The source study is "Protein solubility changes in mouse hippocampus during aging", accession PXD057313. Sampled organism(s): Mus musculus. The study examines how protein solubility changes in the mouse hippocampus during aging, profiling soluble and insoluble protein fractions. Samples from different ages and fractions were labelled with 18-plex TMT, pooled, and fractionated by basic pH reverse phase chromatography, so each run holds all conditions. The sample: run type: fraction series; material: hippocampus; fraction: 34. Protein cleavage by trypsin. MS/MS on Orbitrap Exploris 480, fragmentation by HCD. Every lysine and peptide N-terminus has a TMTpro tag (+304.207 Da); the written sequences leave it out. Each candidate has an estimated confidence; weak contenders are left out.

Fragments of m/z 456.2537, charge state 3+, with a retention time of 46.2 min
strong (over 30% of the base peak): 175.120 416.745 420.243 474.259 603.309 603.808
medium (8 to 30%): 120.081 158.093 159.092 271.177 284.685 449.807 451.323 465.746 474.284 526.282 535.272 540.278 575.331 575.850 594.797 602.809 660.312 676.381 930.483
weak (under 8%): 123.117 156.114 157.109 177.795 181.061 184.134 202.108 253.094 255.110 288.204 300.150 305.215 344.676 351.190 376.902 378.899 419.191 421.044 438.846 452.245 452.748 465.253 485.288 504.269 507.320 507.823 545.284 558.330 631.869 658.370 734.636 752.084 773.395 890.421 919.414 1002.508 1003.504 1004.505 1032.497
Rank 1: DDRTTWIR 99%
Calculated mass: 1365.7326 Da
Precursor mass error: +4.9 ppm
Matched intensity: 55%
Cleavages seen: 7 of 7
Measured neutral mass: 1365.739 Da
Identified fragments: y1-H2O = 157.109; y1-NH3 = 158.093; immonium W = 159.092; y1 = 175.120; y2-NH3 = 271.177; y2 = 288.204; tag ion = 305.215; y6^2 = 416.745; b1 = 420.243; y7-H2O^2 = 465.253; y7-NH3^2 = 465.746; y7^2 = 474.259; y3 = 474.284; b2 = 535.272; b6^2 = 540.278; RTTW internal = 545.284; y4 = 575.331; y5-H2O = 658.370; y5 = 676.381; y7-NH3 = 930.483